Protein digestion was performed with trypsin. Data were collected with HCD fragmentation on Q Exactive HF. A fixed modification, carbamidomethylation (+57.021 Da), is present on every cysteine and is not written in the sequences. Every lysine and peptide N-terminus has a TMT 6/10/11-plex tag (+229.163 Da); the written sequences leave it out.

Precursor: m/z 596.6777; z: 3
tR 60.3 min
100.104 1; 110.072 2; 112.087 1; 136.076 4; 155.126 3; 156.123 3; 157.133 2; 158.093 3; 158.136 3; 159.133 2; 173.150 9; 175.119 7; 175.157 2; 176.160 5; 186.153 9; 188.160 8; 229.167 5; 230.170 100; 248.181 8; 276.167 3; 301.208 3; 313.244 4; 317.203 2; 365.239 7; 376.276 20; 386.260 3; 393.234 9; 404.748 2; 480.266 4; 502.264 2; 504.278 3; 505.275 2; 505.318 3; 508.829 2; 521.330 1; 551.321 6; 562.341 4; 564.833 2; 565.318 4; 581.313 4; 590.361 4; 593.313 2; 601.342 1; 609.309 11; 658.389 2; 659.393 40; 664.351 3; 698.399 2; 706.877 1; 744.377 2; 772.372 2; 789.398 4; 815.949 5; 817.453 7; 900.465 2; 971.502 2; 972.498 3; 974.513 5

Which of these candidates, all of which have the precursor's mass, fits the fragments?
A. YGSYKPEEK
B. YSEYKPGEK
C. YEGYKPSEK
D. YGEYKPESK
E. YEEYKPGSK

Choice B, YSEYKPGEK. b and y ions matched in the spectrum: 5 for A, 13 for B, 5 for C, 4 for D and 4 for E.

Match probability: 99%
Annotation: 136.076 [Imm-Y]; 230.170 [tag ion]; 365.239 [a1]; 376.276 [y1]; 393.234 [b1]; 480.266 [b2]; 505.318 [y2]; 508.829 [y5^2]; 562.341 [y3]; 565.318 [b5^2]; 581.313 [a3]; 590.361 [y6^2]; 609.309 [b3]; 659.393 [y4]; 698.399 [y8^2]; 706.877 [b8^2]; 744.377 [a4]; 772.372 [b4]